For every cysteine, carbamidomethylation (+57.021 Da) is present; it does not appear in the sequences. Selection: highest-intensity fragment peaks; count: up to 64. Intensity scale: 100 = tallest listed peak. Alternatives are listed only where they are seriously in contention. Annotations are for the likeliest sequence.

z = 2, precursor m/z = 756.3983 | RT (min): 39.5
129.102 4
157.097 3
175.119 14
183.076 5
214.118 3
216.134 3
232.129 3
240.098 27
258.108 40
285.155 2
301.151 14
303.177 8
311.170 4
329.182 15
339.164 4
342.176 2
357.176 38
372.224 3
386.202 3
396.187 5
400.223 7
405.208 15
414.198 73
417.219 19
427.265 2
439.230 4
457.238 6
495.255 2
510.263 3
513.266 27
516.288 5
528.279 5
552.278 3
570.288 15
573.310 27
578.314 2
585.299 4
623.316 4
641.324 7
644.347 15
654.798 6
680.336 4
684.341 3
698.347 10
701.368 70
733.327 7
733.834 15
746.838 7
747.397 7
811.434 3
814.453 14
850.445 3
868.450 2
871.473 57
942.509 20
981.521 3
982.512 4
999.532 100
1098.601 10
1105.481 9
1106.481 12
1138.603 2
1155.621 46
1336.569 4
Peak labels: y11+ at 999.53, b5+ at 414.20, y7+ at 701.37, y9+ at 871.47, y13+ at 1155.62, b3+ at 258.11, b4+ at 357.18, y5+ at 573.31, b3-H2O+ at 240.10, b6+ at 513.27, y10+ at 942.51, y3+ at 417.22, y6+ at 644.35, b7+ at 570.29, a4+ at 329.18, y1+ at 175.12, internal SGVG at 301.15, y8+ at 814.45, y12+ at 1098.60, b9+ at 698.35, y2+ at 303.18, parent-H2O++ at 747.40, b8+ at 641.32, y4+ at 516.29, b2-H2O+ at 183.08, b5-H2O+ at 396.19, y11-NH3+ at 982.51, internal GV-CO at 129.10, b4-H2O+ at 339.16, b9-H2O+ at 680.34, b8-H2O+ at 623.32, internal GV at 157.10, a5+ at 386.20, internal VN at 214.12, y7-NH3+ at 684.34, b7-H2O+ at 552.28, b11-H2O+ at 850.45, b10+ at 811.43, b6-H2O+ at 495.26, internal GVGA at 285.16, b11+ at 868.45, y13++ at 578.31, y13-NH3+ at 1138.60, internal VNQ at 342.18
Top hit: (+42.01)-ASGVGVGAGLGAGVNQR (confidence 99%)
Modified residues: acetylation on the N-terminus; Molecular formula: C62H106N22O22; Calculated mass: 1510.7852 Da; Error: -2.1 ppm; Share of listed intensity explained: 86%; Protein's organism: Homo sapiens; Stretches of unproven order: A1-G3

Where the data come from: Sampled organism(s): Homo sapiens. Fragmentation by HCD.